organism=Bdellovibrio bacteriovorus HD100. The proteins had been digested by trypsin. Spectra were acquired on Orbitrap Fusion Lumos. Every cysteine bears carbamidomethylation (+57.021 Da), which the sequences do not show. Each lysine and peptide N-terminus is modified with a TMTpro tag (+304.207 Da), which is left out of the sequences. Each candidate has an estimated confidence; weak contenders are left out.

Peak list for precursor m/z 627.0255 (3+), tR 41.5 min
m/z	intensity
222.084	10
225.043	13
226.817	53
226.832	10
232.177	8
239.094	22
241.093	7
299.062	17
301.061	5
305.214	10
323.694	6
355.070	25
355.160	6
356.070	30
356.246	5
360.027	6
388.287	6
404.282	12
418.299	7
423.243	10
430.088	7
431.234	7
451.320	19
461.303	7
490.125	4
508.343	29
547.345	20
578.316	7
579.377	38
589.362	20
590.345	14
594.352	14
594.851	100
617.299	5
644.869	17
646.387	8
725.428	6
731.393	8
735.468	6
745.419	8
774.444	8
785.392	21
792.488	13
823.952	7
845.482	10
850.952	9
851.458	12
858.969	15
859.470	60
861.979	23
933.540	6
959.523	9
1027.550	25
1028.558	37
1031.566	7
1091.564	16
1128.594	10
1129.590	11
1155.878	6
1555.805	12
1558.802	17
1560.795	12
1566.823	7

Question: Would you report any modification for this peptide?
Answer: No, none.

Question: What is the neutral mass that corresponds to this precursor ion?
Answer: Take the m/z, subtract 1.00728, multiply what remains by 3, and you get 1878.055 Da.

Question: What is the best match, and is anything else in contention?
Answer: VGQGQANQGGVAGK
How sure: 0.99

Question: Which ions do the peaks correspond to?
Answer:
m/z 305.21: intact tag
m/z 404.28: b1
m/z 451.32: y1
m/z 461.30: b2
m/z 508.34: y2
m/z 579.38: y3
m/z 589.36: b3
m/z 646.39: b4
m/z 735.47: y5
m/z 774.44: b5
m/z 792.49: y6
m/z 845.48: b6
m/z 959.52: b7